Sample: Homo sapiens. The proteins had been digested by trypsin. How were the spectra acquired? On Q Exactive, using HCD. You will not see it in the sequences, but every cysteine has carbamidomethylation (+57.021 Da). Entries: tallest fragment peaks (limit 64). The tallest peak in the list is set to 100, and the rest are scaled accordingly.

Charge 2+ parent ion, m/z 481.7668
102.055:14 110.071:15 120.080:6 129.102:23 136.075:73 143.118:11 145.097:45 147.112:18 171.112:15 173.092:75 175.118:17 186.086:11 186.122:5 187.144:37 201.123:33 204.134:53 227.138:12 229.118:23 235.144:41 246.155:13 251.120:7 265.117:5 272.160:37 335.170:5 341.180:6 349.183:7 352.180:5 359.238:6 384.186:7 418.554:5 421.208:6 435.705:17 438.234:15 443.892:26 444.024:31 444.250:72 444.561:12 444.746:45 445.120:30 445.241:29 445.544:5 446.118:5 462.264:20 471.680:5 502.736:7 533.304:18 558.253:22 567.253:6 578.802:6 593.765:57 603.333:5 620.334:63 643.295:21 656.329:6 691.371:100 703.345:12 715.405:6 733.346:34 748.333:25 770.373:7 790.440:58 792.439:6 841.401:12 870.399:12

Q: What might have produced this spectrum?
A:
1. TAVASALSSR - 99%

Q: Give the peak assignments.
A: 145.097 [a2] | 173.092 [b2] | 175.118 [y1] | 272.160 [b3] | 349.183 [y3] | 445.241 [y4-NH3] | 462.264 [y4] | 533.304 [y5] | 620.334 [y6] | 691.371 [y7] | 790.440 [y8]

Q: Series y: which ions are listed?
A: y1, y3, y4, y5, y6, y7 and y8.

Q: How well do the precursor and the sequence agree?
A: The calculated m/z is 481.7669, so the error is -0.2 ppm.